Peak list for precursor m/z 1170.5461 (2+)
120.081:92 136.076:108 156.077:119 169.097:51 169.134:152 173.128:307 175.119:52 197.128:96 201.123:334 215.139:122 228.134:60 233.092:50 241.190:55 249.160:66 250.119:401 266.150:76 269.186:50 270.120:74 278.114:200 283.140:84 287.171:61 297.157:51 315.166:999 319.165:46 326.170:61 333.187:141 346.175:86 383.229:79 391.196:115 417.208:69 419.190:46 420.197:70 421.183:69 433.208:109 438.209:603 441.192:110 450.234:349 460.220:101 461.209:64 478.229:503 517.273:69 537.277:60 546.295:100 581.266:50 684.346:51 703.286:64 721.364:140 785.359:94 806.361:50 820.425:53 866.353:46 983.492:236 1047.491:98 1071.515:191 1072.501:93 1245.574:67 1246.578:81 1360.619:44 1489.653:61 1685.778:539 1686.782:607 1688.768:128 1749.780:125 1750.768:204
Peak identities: 175.119 [y1 +R], 581.266 [y5], 785.359 [y7 +GF], 1047.491 [y9 +YV], 1749.780 [y15], 201.123 [b2 +SL], 315.166 [b3 +N], 478.229 [b4 +Y], 517.273 [y5-CH4SO], 721.364 [y7-CH4SO], 820.425 [y8-CH4SO], 983.492 [y9-CH4SO], 1360.619 [y12-CH4SO], 1489.653 [y13-CH4SO], 1685.778 [y15-CH4SO], 297.157 [b3-H2O], 460.220 [b4-H2O], 173.128 [a2], 287.171 [a3], 450.234 [a4], 326.170 [int(PVE)], 391.196 [int(LNY)], 120.081 [immonium F], 136.076 [immonium Y], 1686.782 [y15-CH4SO isotope]
Proposed sequence: SLNYIPVEDFDYVGFGTM[+15.9949]TR (prob. 90%)
Molecular formula: C106H154N24O34S
Theoretical neutral mass: 2339.0780 Da
Share of listed intensity explained: 55%

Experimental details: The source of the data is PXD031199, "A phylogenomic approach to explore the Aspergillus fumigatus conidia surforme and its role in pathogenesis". Sample conditions: material: conidial surface peptides (trypsin shaving); medium: potato dextrose agar. Enzyme: trypsin. Instrument: Q Exactive HF.